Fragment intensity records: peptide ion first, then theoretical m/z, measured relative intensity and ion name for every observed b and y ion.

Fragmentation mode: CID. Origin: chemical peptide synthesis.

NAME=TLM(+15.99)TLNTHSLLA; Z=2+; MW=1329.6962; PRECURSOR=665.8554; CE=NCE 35
203.139  0.05 "y2"
362.174  0.03 "b3"
463.222  0.01 "b4"
540.314  0.05 "y5"
558.790  0.20 "y10++"
564.790  0.29 "b10++"
576.306  0.05 "b5"
621.332  1.00 "b11++"
641.362  0.04 "y6"
690.349  0.01 "b6"
755.405  0.11 "y7"
868.489  0.04 "y8"
928.456  0.03 "b8"
969.536  0.10 "y9"
1015.488  0.01 "b9"
1116.572  0.08 "y10"
1128.572  0.37 "b10"
//

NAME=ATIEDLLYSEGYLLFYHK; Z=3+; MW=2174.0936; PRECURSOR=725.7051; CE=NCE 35
415.219  0.02 "b4"
447.235  0.01 "y3"
530.246  0.02 "b5"
585.303  0.02 "y9++"
594.303  0.03 "y4"
628.819  0.07 "y10++"
643.330  0.03 "b6"
707.388  0.02 "y5"
710.351  0.15 "y11++"
756.414  0.03 "b7"
766.893  0.13 "y12++"
823.435  0.07 "y13++"
880.948  0.52 "y14++"
919.477  0.01 "b8"
945.470  0.41 "y15++"
983.535  0.01 "y7"
1002.012  1.00 "y16++"
1040.556  0.01 "y8"
1052.536  0.02 "y17++"
//

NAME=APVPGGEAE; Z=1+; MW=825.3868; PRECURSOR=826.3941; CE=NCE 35
559.236  1.00 "y6"
608.304  0.07 "b7"
658.304  0.07 "y7"
679.341  0.06 "b8"
755.357  0.01 "y8"
//

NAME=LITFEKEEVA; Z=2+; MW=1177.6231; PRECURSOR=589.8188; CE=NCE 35
189.123  0.05 "y2"
227.175  0.21 "b2"
318.166  0.05 "y3"
328.223  0.10 "b3"
352.677  0.01 "y6++"
426.211  0.02 "y7++"
431.239  0.02 "b7++"
447.209  0.03 "y4"
475.292  0.08 "b4"
476.735  0.16 "y8++"
495.761  0.19 "b8++"
533.277  0.14 "y9++"
545.295  1.00 "b9++"
575.304  0.12 "y5"
604.334  0.17 "b5"
704.346  0.14 "y6"
732.429  0.05 "b6"
851.415  0.19 "y7"
861.472  0.19 "b7"
952.462  0.96 "y8"
990.514  0.62 "b8"
1089.583  0.07 "b9"
//

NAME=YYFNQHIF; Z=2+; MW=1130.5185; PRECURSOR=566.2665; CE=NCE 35
166.086  0.03 "y1"
279.170  0.03 "y2"
327.134  0.35 "b2"
329.669  0.01 "y5++"
403.203  0.03 "y6++"
416.229  0.07 "y3"
427.185  0.07 "b6++"
474.202  0.11 "b3"
483.727  0.29 "b7++"
484.735  0.38 "y7++"
544.288  0.30 "y4"
588.245  0.02 "b4"
658.331  0.21 "y5"
716.304  0.03 "b5"
805.399  1.00 "y6"
853.363  0.09 "b6"
966.447  0.08 "b7"
968.462  0.05 "y7"
//

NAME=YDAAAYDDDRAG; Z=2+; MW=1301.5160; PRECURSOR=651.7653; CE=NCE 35
279.098  0.16 "b2"
303.178  0.06 "y3"
350.135  0.25 "b3"
406.164  0.01 "y7++"
418.204  0.24 "y4"
421.172  0.14 "b4"
441.683  0.02 "y8++"
492.209  0.25 "b5"
512.720  0.09 "y10++"
533.231  0.17 "y5"
570.234  0.03 "y11++"
578.731  0.16 "b10++"
614.249  0.21 "b11++"
770.299  0.06 "b7"
811.322  1.00 "y7"
882.359  0.62 "y8"
885.326  0.04 "b8"
953.396  0.22 "y9"
1000.353  0.03 "b9"
1024.433  0.18 "y10"
1139.460  0.02 "y11"
1156.454  0.02 "b10"
//